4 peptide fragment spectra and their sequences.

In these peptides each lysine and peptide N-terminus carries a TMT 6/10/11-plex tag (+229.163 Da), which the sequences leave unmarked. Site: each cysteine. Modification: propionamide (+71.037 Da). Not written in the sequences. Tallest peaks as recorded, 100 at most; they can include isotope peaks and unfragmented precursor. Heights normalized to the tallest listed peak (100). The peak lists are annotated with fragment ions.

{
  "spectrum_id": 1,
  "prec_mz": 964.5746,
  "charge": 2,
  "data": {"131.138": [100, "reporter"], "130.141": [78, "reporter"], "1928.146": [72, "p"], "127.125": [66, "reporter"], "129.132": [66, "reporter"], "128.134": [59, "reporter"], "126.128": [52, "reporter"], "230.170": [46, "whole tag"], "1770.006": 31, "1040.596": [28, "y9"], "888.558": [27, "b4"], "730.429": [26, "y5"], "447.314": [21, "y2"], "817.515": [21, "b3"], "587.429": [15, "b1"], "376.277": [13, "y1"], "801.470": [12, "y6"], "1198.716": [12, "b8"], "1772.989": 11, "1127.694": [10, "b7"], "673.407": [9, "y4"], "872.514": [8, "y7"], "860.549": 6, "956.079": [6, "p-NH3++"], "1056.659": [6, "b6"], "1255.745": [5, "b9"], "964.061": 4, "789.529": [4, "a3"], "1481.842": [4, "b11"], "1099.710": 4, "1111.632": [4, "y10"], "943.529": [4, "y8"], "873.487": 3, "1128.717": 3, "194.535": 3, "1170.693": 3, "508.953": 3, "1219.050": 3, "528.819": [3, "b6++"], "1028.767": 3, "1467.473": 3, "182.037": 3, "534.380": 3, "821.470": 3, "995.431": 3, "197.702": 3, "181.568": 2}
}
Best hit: KTEAPAAAGPEAK, probability 99%
Mods: only the fixed ones; Theoretical neutral mass: 1927.1347 Da; Matched intensity: 89%; Protein: Brain acid soluble protein 1 (Basp1, Q91XV3); Protein positions: 147-159; Precursor neutral mass: 1927.135 Da

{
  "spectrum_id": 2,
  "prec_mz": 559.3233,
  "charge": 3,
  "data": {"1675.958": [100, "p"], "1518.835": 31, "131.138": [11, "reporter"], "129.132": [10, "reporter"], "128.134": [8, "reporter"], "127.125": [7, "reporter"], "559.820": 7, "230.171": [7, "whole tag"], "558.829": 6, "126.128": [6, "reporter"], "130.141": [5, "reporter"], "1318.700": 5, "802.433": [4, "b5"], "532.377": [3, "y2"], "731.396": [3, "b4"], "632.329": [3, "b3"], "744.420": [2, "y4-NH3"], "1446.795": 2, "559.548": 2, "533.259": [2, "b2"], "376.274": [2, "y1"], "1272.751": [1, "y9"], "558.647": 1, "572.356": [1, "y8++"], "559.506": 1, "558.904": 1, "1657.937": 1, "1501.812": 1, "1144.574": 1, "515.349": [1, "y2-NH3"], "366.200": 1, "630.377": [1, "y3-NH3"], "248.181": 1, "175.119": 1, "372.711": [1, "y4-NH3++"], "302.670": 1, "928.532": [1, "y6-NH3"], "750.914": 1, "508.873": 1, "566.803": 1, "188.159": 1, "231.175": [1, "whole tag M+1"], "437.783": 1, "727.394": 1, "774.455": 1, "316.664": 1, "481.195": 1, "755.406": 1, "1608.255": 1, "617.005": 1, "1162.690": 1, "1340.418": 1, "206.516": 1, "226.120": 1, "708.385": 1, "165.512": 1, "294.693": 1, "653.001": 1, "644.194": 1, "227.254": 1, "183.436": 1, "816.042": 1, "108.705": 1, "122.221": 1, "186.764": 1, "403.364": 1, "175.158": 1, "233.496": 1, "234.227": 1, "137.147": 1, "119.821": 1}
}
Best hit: CEVVALNDRK, probability 90%
Mods: only the fixed ones; Theoretical neutral mass: 1674.9493 Da; Matched intensity: 69%; Protein: Junctional adhesion molecule C (Jam3, Q9D8B7); Protein positions: 115-124; Precursor neutral mass: 1674.948 Da

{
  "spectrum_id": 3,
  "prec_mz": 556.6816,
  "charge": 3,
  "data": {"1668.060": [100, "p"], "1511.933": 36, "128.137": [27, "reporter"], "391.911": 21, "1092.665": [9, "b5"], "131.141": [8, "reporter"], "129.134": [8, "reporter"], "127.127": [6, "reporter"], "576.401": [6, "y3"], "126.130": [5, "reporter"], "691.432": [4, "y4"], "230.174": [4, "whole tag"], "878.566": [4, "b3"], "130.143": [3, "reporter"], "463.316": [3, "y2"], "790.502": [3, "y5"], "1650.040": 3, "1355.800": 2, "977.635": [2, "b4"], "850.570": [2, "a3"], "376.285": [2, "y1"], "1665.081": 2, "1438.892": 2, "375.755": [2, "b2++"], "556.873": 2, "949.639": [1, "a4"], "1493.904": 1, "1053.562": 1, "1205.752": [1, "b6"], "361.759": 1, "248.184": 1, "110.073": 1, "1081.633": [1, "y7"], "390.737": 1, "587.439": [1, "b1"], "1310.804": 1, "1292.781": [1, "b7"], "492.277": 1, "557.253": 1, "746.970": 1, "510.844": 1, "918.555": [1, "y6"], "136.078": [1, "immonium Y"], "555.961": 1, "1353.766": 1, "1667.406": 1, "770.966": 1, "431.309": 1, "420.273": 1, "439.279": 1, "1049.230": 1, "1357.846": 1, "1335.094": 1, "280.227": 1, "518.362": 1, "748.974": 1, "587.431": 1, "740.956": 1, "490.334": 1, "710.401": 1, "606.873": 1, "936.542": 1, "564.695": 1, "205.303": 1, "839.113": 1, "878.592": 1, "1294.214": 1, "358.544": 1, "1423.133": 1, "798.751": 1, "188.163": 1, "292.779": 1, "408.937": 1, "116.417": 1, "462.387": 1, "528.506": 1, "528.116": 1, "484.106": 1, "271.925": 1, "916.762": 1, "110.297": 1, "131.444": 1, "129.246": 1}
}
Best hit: KYQVDLSK, probability 99%
Mods: only the fixed ones; Theoretical neutral mass: 1667.0226 Da; Matched intensity: 69%; Protein: Sodium/potassium-transporting ATPase subunit alpha-2 (Atp1a2, Q6PIE5); Protein positions: 52-59; Precursor neutral mass: 1667.023 Da

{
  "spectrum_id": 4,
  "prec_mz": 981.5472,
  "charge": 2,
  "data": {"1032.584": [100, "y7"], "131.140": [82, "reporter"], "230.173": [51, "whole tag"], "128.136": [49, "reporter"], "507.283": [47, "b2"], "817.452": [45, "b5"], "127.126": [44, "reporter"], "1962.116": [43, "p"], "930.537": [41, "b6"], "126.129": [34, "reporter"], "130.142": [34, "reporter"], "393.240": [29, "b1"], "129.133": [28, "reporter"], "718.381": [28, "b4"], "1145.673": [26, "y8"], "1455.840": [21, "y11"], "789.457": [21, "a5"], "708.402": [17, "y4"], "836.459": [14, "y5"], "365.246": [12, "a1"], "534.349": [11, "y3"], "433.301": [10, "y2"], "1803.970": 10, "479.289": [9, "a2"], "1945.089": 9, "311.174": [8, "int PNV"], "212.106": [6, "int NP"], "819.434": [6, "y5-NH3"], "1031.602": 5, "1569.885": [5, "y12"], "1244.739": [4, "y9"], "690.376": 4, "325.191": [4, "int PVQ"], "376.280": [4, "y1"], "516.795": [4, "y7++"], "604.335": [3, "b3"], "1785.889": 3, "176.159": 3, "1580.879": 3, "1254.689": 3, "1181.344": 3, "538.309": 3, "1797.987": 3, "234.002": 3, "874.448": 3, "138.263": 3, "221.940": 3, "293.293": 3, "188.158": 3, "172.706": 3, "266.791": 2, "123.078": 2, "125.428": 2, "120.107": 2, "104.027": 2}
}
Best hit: YNPNVLPVQCTGK, probability 99%
Mods: only the fixed ones; Theoretical neutral mass: 1961.0810 Da; Matched intensity: 91%; Protein: Sodium/potassium-transporting ATPase subunit beta-1 (Atp1b1, P14094); Protein positions: 205-217; Precursor neutral mass: 1961.080 Da

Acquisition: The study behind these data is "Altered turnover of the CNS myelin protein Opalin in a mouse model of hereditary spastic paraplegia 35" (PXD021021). The origin of the sample is Mus musculus. Digestion: trypsin. What were the spectra measured on? LTQ Orbitrap Velos. These are deconvoluted peaks, so an ion of higher charge, the precursor included, can appear at its 1+ m/z.